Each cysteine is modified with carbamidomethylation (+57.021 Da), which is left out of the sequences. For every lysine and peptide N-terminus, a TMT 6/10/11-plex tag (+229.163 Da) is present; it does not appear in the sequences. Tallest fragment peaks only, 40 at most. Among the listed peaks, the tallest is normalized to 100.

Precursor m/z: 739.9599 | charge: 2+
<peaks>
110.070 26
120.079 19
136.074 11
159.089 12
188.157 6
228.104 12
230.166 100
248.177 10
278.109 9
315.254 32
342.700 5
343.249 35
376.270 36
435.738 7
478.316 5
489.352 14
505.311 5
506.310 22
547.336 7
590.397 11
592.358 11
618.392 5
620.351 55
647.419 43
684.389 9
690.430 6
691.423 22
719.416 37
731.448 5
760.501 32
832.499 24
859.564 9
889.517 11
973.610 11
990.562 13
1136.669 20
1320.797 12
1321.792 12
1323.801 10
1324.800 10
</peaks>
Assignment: IYNVIGTLK
Chance of being right: 0.99
Mods: only the fixed ones
Precursor mass error: -15.0 ppm
Intensity explained: 77%
Cleavages seen: 8 of 8
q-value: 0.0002
From protein: Glutamate carboxypeptidase 2 (Folh1, O35409)
Annotated peaks: 230.166 is cleaved tag, 620.351 is b3, 647.419 is y4, 719.416 is b4, 376.270 is y1, 343.249 is b1, 315.254 is a1, 760.501 is y5, 832.499 is b5, 691.423 is a4, 506.310 is b2, 1136.669 is y8, 489.352 is y2, 990.562 is b7, 889.517 is b6, 973.610 is y7, 136.074 is immonium Y, 590.397 is y3, 592.358 is a3, 278.109 is YN internal, 859.564 is y6, 731.448 is parent-17^2+, 478.316 is a2

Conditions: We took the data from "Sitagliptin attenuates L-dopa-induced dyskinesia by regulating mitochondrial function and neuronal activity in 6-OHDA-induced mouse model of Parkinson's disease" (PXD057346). organism=Mus musculus. Proteins were subjected to digestion with trypsin. Peptides were fragmented with HCD and the spectra were recorded on Orbitrap Exploris 240.